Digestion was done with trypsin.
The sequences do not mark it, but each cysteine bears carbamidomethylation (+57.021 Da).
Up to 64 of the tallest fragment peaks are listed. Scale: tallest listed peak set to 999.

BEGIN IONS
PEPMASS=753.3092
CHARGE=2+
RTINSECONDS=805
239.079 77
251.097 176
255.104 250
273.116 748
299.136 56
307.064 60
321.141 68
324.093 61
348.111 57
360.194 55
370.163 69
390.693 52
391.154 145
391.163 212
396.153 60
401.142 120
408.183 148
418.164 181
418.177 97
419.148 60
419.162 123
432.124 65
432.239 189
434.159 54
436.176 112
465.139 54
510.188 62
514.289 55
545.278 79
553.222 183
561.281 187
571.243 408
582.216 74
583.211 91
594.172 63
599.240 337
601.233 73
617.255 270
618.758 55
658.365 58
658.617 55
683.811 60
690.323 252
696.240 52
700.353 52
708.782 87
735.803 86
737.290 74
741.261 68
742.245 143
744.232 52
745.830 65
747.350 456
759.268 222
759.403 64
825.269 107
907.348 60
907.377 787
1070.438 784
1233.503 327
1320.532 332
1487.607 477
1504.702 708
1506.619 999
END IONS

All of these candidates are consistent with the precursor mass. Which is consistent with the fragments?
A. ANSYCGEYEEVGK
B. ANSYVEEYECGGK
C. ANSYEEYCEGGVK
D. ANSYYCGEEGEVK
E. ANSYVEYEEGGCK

Choice D, ANSYYCGEEGEVK.

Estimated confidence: confident, 99%
Labelled peaks: 255.104 is b3-H2O | 273.116 is b3 | 408.183 is a4 | 418.177 is b4-H2O | 419.148 is b4-NH3 | 432.239 is y4 | 436.176 is b4 | 561.281 is y5 | 571.243 is a5 | 582.216 is b5-NH3 | 599.240 is b5 | 617.255 is y10++ | 690.323 is y6 | 708.782 is y12-H2O++ | 741.261 is b6-H2O | 742.245 is b6-NH3 | 747.350 is y7 | 759.268 is b6 | 907.377 is y8 | 1070.438 is y9 | 1233.503 is y10 | 1320.532 is y11